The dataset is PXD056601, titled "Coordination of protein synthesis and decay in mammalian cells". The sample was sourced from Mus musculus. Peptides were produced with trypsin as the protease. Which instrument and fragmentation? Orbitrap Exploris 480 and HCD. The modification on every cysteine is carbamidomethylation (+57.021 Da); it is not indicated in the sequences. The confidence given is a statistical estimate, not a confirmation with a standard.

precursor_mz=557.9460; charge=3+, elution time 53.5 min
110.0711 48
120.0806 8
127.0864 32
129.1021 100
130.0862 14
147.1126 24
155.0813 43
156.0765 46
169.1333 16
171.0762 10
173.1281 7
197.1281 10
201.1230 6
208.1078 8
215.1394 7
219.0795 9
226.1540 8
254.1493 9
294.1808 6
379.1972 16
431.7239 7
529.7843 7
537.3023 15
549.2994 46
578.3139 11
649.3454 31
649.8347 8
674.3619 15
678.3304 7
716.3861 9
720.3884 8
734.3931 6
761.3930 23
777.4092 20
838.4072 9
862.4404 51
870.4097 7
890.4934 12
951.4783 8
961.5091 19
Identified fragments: 110.07 immonium H | 156.08 y1 | 649.35 y11^2 | 716.39 y6-H2O | 219.08 a2 | 734.39 y6
Likeliest peptide: DMKPVETHNLHTLH, low
Neutral mass: 1670.816 Da